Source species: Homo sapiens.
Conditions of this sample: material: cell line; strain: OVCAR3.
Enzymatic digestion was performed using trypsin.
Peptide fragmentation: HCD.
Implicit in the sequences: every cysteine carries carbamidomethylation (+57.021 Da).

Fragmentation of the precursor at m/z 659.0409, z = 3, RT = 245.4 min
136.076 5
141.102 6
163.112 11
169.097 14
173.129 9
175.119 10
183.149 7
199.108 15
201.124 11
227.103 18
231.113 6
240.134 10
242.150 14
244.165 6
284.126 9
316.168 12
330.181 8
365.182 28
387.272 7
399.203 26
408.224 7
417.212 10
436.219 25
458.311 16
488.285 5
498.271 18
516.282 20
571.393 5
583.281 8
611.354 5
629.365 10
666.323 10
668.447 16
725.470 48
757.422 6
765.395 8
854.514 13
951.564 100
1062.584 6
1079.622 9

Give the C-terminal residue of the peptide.
Residue: arginine (R).

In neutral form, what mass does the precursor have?
1974.101 Da [(m/z − 1.00728) × 3].

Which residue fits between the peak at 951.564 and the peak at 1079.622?
The separation is 128.058, consistent with glutamine (Q) at residue mass 128.059.

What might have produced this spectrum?
[Gln->pyro-Glu]-QGVPAFTVLQPEGPLAVLR (prob. 99%)

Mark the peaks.
951.564 y9; 725.470 y7; 365.182 b4; 436.219 b5; 516.282 int(PAFTV); 227.103 int(PE); 458.311 y4; 668.447 y6; 199.108 int(PE-CO); 242.150 int(LQ); 169.097 int(PA); 854.514 y8; 316.168 int(PAF); 201.124 int(TV); 240.134 a3; 629.365 int(PAFTVL); 417.212 int(PAFT); 666.323 b7-H2O; 175.119 y1; 173.129 int(TV-CO); 284.126 int(PEG); 1079.622 y10; 765.395 b8-H2O; 408.224 a5; 387.272 y3; 141.102 int(PA-CO); 571.393 y5

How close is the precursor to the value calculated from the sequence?
Compared with the calculated m/z (659.0386), the error amounts to +3.6 ppm.

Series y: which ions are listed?
y1, y3, y4, y5, y6, y7, y8, y9 and y10.

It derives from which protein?
Folylpolyglutamate synthase, mitochondrial (FPGS, Q05932), residues 249 to 267.

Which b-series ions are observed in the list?
b4 and b5.